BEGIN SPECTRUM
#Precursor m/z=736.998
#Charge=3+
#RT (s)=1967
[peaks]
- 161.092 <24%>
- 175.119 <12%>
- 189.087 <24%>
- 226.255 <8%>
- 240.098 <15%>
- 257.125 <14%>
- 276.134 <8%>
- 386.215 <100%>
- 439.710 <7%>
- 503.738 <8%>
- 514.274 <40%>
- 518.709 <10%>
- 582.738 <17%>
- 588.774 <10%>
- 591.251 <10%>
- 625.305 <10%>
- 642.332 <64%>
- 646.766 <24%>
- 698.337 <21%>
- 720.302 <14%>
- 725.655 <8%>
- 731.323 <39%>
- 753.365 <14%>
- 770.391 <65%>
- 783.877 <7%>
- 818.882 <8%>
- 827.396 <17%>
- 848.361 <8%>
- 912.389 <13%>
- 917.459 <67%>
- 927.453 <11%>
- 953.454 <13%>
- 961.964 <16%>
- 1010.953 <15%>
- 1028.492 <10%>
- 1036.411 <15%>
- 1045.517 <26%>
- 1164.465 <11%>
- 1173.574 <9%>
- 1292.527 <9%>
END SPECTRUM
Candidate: TSS[+79.9663]SLSHQQQQFQQQPNR (confidence 85%) or TSSS[+79.9663]LSHQQQQFQQQPNR (confidence 10%)
Same sequence; the site is what is uncertain.
Theoretical neutral mass: 2207.9709 Da | Order not fixed by the main ion series: T1-S2, S4-L5, H7-Q9, P16-N17
Assigned peaks (top candidate):
m/z 161.092: a2
m/z 175.119: y1
m/z 189.087: b2
m/z 257.125: internal QQ
m/z 276.134: internal QF
m/z 386.215: y3
m/z 514.274: y4
m/z 518.709: b9²⁺
m/z 582.738: b10²⁺
m/z 625.305: y5-NH3
m/z 642.332: y5
m/z 646.766: b11²⁺
m/z 720.302: b12²⁺
m/z 731.323: prec-NH3³⁺
m/z 753.365: y6-NH3
m/z 770.391: y6
m/z 783.877: y12²⁺
m/z 818.882: y13-NH3²⁺
m/z 827.396: y13²⁺
m/z 848.361: b14²⁺
m/z 912.389: b15²⁺
m/z 917.459: y7
m/z 927.453: y15²⁺
m/z 961.964: y16-H3PO4²⁺
m/z 1010.953: y16²⁺
m/z 1028.492: y8-NH3
m/z 1036.411: b9
m/z 1045.517: y8
m/z 1164.465: b10
m/z 1173.574: y9
m/z 1292.527: b11

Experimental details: Derived from Arabidopsis thaliana. Sample conditions: strain: Col-0; genotype: wild type; material: shoot; treatment: abscisic acid (ABA); dose: 50 µM; time: 90 min; extract: phosphopeptide enrichment (HAMMOC). Protein cleavage by trypsin. For these measurements the instrument was Q Exactive and fragmentation was done by HCD.